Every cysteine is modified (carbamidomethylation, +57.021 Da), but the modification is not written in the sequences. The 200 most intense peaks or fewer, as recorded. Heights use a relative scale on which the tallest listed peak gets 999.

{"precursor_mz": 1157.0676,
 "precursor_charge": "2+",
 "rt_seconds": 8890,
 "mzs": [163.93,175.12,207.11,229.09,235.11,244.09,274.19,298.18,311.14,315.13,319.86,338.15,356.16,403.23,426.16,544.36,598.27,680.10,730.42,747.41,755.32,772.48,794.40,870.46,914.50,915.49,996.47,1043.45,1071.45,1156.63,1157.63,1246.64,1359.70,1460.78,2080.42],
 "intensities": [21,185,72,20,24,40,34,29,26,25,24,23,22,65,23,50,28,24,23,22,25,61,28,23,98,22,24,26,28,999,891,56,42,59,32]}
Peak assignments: 544.36 (y4), 730.42 (y6 +AD), 1246.64 (y10), 1359.70 (y11 +L), 1460.78 (y12 +T), 235.11 (b2 +AY), 207.11 (a2)
Peptide: AYFDDQLTLMQQEADQIRK 0.90
Chemical formula: C100H157N27O34S
Precursor error: +4.3 ppm
Bonds covered: 6 of 18
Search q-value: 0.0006
Specificity: one end was not made by the enzyme
Stretches of unproven order: A1-Y2, F3-L7, M10-E13, A14-D15, Q16-K19

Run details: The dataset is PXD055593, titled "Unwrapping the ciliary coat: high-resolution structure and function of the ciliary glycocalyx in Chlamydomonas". Biological source: Chlamydomonas reinhardtii. Recorded for this sample: strain: M32; genotype: wild type; material: isolated cilia. Proteins were proteolysed with trypsin. MS instrument: Q Exactive HF | fragmentation: HCD.